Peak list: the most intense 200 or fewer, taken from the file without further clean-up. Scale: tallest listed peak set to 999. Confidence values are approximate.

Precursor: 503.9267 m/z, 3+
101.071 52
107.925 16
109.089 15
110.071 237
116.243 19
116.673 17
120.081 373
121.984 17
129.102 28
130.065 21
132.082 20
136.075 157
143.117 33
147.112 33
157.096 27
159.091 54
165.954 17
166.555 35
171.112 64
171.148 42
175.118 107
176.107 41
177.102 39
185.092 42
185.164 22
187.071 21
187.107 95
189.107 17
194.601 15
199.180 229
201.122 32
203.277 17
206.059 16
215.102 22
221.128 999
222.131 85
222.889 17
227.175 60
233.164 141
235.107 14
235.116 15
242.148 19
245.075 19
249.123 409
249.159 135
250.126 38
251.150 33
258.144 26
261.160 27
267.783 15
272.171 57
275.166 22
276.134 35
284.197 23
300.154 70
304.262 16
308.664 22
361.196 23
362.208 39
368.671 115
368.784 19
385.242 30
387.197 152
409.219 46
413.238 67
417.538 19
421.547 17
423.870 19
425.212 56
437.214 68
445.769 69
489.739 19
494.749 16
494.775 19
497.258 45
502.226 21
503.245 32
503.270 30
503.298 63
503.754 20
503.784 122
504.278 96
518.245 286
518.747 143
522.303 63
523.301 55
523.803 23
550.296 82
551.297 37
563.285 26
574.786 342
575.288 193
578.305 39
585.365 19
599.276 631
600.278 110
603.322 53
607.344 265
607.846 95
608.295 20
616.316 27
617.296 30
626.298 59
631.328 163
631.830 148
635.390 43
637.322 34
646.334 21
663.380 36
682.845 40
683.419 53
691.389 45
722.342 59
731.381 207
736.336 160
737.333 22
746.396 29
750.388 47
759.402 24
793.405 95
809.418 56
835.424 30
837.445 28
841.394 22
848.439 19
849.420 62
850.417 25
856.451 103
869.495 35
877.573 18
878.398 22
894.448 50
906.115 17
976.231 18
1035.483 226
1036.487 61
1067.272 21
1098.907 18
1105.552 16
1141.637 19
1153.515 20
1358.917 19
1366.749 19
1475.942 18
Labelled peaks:
y2 +RP: 272.171
y3 +D: 387.197
y4 +D: 502.226
y5 +P: 599.276
y6 +H: 736.336
y6²⁺: 368.671
y7 +L: 849.420
y7²⁺: 425.212
y8²⁺ +E: 489.739
y9 +G: 1035.483
y9²⁺: 518.245
y10²⁺ +I: 574.786
y11²⁺ +I: 631.328
b2 +TF: 249.123
b3 +I: 362.208
a2: 221.128
int IG-CO: 143.117
int IG: 171.112
int GE: 187.071
int II-CO: 199.180
int II: 227.175
int FI-CO: 233.164
int HP: 235.116
int LH: 251.150
int FI: 261.160
int IIG: 284.197
int IGE: 300.154
int IIGE: 413.238
int GELH: 437.214
H immonium: 110.071
F immonium: 120.081
a2 isotope: 222.131
b2 isotope: 250.126
y9²⁺ isotope: 518.747
y10²⁺ isotope: 575.288
y5 isotope: 600.278
y11²⁺ isotope: 631.830
y7 isotope: 850.417
y9 isotope: 1036.487
Proposed sequence: TFIIGELHPDDRP
Conf.: almost certain, 99%
Precursor error: -2.7 ppm; Share of listed intensity explained: 58%; Cleavages seen: 10 of 12; Protein match: Cytochrome b5 (CYB5A, P00167); Neutral mass: 1508.758 Da; Residues the ladder does not order: T1-F2, R12-P13

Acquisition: Sample from Homo sapiens. Sample details: clinical group: histologically normal; time: adult; material: kidney; extract: SDS-PAGE gel protein fractionation; method: gel fractionation, LTQ Orbitrap Velos; fraction: 04. Spectra were acquired by HCD fragmentation.